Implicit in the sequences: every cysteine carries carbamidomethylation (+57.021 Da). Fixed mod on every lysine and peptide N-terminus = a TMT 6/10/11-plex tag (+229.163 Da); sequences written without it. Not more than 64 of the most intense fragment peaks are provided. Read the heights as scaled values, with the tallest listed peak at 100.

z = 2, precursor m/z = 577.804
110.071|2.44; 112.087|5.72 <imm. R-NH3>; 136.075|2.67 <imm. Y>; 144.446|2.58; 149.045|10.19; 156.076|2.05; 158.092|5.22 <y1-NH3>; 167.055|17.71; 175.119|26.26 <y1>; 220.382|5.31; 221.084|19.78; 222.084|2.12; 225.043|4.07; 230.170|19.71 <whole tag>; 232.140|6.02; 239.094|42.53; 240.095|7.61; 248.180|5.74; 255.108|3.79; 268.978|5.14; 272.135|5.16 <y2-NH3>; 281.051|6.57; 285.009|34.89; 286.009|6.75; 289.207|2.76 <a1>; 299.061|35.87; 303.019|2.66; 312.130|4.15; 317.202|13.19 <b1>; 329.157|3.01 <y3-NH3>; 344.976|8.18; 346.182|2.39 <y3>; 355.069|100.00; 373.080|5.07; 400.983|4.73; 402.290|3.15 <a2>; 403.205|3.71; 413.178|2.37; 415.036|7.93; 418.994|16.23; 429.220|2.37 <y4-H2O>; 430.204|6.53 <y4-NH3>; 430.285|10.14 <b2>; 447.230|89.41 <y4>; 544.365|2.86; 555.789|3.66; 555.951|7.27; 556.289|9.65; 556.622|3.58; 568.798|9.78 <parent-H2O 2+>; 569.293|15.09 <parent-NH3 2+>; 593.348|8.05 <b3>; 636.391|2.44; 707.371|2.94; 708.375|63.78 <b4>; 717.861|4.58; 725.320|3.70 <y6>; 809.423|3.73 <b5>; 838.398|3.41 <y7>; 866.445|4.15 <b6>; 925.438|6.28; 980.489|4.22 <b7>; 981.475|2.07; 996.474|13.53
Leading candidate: SIYDTGNR - 0.99
Chemical formula: C46[13C]4H80N13[15N]O17; Calculated monoisotopic mass: 1153.5930 Da; Bonds covered: 7 of 7; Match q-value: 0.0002; Protein: (Fe-S)-binding protein (DQK91_09065, A0A6P1ZGE9); Protein positions: 288-295; Precursor neutral mass: 1153.593 Da

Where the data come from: Organism of origin: Oceanidesulfovibrio marinus. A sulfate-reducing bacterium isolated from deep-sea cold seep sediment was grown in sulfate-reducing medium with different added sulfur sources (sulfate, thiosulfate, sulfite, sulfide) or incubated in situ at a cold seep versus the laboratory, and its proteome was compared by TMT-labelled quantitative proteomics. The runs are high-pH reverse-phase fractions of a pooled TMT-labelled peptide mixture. Conditions of this sample: run type: fraction series; strain: CS1; material: cells. The protein sample was treated with trypsin for digestion. The instrument in this experiment was Q Exactive Plus; ions were fragmented by HCD.